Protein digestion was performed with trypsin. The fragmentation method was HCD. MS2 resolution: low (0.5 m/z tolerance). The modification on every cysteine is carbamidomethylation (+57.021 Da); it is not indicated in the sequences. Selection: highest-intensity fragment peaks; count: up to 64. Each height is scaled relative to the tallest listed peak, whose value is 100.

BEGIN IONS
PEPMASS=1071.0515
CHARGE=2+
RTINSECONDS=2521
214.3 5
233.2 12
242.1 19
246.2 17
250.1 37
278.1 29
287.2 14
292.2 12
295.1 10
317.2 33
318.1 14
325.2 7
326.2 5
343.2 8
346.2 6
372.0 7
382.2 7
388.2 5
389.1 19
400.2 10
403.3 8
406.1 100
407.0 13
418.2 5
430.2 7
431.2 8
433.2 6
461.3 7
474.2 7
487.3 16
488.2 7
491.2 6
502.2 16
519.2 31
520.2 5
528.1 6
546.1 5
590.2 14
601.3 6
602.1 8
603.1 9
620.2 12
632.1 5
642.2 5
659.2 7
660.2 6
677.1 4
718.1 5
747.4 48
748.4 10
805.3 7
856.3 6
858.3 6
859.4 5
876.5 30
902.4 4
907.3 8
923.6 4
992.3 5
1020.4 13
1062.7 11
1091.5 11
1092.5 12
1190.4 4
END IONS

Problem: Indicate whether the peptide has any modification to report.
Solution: No, there is none to report.

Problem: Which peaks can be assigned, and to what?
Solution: 246.2 (y(2)); 250.1 (a(2)); 278.1 (b(2)); 317.2 (y(3)); 388.2 (b(3)-H2O); 389.1 (b(3)-NH3); 406.1 (b(3)); 407.0 (b(3) M+1); 430.2 (y(4)); 487.3 (y(5)); 488.2 (y(5) M+1); 491.2 (a(4)); 502.2 (b(4)-NH3); 519.2 (b(4)); 520.2 (b(4) M+1); 602.1 (b(5)-H2O); 603.1 (b(5)-NH3); 620.2 (b(5)); 659.2 (b(6)-H2O); 677.1 (b(6)); 747.4 (y(7)); 748.4 (y(7) M+1); 805.3 (b(7)); 876.5 (y(8)); 902.4 (b(8)); 1092.5 (y(10))

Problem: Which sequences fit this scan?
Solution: NYQLTGKPFTDEPYGIAVK
How sure: very strong

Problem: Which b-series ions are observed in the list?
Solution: b2, b3, b4, b5, b6, b7 and b8.

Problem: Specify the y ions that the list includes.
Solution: y2, y3, y4, y5, y7, y8 and y10.

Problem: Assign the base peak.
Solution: The peak at m/z 406.1 comes from b(3), that is, the first 3 residues (NYQ), charge 1+.

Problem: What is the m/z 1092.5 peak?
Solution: Peak m/z 1092.5 -> y(10): the last 10 residues (TDEPYGIAVK), charge 1+.